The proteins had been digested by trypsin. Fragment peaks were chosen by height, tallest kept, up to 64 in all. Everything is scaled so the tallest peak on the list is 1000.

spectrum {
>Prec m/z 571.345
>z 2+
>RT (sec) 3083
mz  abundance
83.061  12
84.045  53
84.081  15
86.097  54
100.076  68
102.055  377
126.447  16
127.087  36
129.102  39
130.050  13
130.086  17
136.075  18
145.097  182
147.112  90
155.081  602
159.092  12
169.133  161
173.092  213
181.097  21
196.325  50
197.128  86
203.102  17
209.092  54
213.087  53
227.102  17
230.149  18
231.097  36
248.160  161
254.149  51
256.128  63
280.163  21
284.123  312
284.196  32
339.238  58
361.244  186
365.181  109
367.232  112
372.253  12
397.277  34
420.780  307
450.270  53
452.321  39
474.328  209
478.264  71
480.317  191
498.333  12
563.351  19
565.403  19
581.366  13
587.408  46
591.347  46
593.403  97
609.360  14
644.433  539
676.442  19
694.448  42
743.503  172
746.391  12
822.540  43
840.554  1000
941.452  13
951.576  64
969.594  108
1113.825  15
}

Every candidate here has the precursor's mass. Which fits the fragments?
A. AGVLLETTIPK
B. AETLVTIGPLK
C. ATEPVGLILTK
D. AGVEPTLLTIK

Answer: C
b and y ions matched in the spectrum: 1 for A, 3 for B, 12 for C and 4 for D.

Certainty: 99%
Fragment ions: 147.112: y_1 +K, 248.160: y_2 +T, 361.244: y_3 +L, 474.328: y_4 +I, 587.408: y_5 +L, 644.433: y_6 +G, 743.503: y_7 +V, 372.253: y_7(2+), 840.554: y_8 +P, 420.780: y_8(2+), 969.594: y_9 +E, 173.092: b_2 +AT, 129.102: y_1-H2O, 130.086: y_1-NH3, 230.149: y_2-H2O, 822.540: y_8-H2O, 951.576: y_9-H2O, 155.081: b_2-H2O, 284.123: b_3-H2O, 145.097: a_2, 169.133: int. PV-CO, 197.128: int. PV, 203.102: int. TE-CO, 209.092: int. EP-H2O, 213.087: int. TE-H2O, 227.102: int. EP, 231.097: int. TE, 254.149: int. PVG, 284.196: int. GLI, 367.232: int. PVGL, 397.277: int. GLIL, 480.317: int. PVGLI, 593.403: int. PVGLIL, 84.045: immonium E-H2O, 84.081: immonium K-NH3, 86.097: immonium L/I, 102.055: immonium E